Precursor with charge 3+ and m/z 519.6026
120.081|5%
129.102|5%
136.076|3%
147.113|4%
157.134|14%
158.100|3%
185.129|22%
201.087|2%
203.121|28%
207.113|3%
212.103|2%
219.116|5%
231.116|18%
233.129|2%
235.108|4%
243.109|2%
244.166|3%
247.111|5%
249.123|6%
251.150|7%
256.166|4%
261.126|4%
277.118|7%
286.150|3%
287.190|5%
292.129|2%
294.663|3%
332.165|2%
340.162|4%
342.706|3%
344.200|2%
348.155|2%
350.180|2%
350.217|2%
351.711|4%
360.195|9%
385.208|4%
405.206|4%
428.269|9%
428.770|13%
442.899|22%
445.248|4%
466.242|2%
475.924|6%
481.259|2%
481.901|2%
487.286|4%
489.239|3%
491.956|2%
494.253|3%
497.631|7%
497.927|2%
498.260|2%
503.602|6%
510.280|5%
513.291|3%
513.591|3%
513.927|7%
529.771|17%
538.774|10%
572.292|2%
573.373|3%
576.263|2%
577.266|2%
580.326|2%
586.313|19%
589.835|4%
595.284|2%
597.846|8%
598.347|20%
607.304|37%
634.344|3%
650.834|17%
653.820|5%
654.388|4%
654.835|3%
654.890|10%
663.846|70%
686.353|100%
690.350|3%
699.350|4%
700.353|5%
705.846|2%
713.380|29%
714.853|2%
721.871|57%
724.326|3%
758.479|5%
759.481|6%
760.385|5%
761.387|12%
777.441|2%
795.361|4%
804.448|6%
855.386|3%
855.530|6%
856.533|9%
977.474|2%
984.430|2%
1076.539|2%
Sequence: MVIHVC[Carbamidomethyl]DEAKNLK, 99%
Modified residues: carbamidomethylation on C6
Precursor mass error: +0.6 ppm
Backbone bonds with an ion: 8 of 12
Ion assignments:
ion	m/z
y1-H2O	129.10
y1	147.11
a2	203.12
b2	231.12
y5^2+	287.19
y6-H2O^2+	342.71
b3	344.20
internal VIH	350.22
y6^2+	351.71
y10^3+	405.21
y11^3+	442.90
y12^3+	475.92
b4	481.26
y8^2+	489.24
prec-NH3^3+	513.93
y9-H2O^2+	529.77
y9^2+	538.77
y5	573.37
b5	580.33
y10^2+	607.30
y11-H2O^2+	654.84
y11^2+	663.85
b12^2+	705.85
y12^2+	713.38
b7	855.39
y8	977.47
b8	984.43
y9	1076.54

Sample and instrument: Sample conditions: run type: standard. The peptide ions were fragmented by HCD. The sample consists of synthetic peptides.